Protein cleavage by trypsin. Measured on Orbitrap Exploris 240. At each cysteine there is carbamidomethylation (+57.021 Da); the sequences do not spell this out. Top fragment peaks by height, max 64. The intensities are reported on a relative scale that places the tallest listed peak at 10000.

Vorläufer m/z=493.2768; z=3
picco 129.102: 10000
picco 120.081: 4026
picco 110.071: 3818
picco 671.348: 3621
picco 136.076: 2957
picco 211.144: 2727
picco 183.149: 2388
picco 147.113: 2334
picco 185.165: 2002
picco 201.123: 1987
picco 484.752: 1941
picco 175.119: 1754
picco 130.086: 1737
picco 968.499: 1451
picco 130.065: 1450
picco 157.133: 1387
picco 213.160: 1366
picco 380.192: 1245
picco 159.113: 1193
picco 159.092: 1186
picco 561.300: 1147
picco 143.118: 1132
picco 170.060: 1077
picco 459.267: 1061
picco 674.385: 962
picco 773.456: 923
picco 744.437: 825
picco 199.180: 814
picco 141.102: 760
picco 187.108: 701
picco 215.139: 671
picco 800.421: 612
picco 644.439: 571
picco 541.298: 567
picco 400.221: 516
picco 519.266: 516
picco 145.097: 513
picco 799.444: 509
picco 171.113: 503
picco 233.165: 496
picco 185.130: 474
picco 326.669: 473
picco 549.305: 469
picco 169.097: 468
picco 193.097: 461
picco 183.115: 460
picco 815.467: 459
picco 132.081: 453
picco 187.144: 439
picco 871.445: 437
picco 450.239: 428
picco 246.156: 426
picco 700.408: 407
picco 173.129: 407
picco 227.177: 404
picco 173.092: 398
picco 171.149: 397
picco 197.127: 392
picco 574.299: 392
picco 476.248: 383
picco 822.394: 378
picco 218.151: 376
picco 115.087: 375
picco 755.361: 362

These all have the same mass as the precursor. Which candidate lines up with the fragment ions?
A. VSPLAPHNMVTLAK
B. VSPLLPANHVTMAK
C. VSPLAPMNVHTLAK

VSPLLPANHVTMAK, option B. Matches among the b and y ions: 5 for A, 9 for B and 5 for C.

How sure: near certain
Explained peaks:
| m/z | ion |
|---|---|
| 110.071 | immonium H |
| 129.102 | y1-H2O |
| 130.086 | y1-NH3 |
| 147.113 | y1 |
| 159.113 | a2 |
| 169.097 | b2-H2O |
| 187.108 | b2 |
| 201.123 | y2-NH3 |
| 218.151 | y2 |
| 450.239 | y4 |
| 484.752 | y9++ |
| 519.266 | internal PANHV |
| 541.298 | y10++ |
| 549.305 | y5 |
| 871.445 | y8 |
| 968.499 | y9 |